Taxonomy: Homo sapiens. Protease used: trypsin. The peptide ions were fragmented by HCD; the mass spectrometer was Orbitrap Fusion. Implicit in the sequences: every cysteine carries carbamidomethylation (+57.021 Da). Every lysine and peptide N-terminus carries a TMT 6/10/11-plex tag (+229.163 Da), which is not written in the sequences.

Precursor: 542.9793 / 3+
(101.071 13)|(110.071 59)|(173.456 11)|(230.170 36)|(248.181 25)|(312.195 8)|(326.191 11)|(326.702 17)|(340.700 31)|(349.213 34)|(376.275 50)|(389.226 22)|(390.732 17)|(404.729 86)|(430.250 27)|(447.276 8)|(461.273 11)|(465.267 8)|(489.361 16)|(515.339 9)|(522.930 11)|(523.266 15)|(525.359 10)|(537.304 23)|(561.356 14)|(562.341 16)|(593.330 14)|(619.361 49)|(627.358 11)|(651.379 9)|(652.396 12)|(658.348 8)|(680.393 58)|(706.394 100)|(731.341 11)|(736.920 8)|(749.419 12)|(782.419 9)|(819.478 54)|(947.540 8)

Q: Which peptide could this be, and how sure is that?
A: AELHQLSGGEK
Confidence: almost certain, 99%

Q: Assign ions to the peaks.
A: 706.394 is y5, 404.729 is b5^2, 110.071 is immonium H, 680.393 is b4, 819.478 is y6, 376.275 is y1, 619.361 is y4, 230.170 is tag ion, 340.700 is b4^2, 430.250 is b2, 537.304 is prec-17^3, 562.341 is y3, 101.071 is immonium Q, 652.396 is a4, 461.273 is b6^2, 515.339 is a3, 947.540 is y7, 465.267 is y7-18^2

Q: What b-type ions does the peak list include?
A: b2, b4, b5 and b6.